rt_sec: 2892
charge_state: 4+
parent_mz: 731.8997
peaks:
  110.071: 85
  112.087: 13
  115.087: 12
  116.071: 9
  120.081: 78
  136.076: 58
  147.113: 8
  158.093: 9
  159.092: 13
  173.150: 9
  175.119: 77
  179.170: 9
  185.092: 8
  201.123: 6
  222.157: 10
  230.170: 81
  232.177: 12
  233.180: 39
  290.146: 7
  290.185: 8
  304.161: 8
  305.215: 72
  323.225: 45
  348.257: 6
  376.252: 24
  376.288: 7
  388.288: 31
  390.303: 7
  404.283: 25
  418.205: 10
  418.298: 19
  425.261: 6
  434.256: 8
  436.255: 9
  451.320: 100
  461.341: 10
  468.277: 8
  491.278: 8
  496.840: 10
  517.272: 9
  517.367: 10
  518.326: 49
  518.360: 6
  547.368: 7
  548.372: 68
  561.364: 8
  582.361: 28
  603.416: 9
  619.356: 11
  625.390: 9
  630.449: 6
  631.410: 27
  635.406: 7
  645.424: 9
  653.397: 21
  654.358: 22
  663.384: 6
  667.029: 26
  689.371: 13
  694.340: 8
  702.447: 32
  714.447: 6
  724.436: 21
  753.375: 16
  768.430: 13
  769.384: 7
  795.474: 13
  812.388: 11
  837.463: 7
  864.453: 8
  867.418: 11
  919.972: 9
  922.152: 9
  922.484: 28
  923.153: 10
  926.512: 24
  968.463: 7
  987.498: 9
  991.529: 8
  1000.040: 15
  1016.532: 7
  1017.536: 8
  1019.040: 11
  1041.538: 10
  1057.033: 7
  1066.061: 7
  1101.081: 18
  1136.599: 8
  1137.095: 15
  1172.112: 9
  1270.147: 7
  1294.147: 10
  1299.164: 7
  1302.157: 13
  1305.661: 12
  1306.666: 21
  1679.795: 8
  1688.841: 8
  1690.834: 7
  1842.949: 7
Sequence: [TMTpro]-AK[TMTpro]LAEQAERYDDMAAAMK[TMTpro] 0.99
Elemental formula: C108[13C]21H213N27[15N]6O38S2
Monoisotopic mass: 2923.5717 Da
Cleavages seen: 11 of 17
Source protein: 14-3-3 protein beta/alpha (YWHAB, P31946)
Taxon: Homo sapiens
Measured neutral mass: 2923.570 Da
Residues the ladder does not order: K2-A4, A7-D11
Peaks accounted for: 112.09 [imm(R-NH3)] | 136.08 [imm(Y)] | 305.22 [whole tag] | 348.26 [a1] | 376.25 [b1] | 451.32 [y1] | 496.84 [b4(2+)] | 561.36 [b5(2+)] | 582.36 [y2] | 625.39 [b6(2+)] | 653.40 [y3] | 667.03 [b12(3+)] | 724.44 [y4] | 795.47 [y5] | 926.51 [y6] | 991.53 [b12-NH3(2+)] | 1000.04 [b12(2+)] | 1041.54 [y7] | 1101.08 [b14(2+)] | 1136.60 [b15(2+)] | 1137.10 [b15(2+) iso1] | 1172.11 [b16(2+)]

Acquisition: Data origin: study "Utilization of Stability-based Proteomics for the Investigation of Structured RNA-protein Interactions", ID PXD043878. Organism: Homo sapiens. Sample details: strain: LNCaP; material: nuclear lysate. The sample was digested using trypsin. Data were collected with HCD fragmentation on Orbitrap Exploris 480.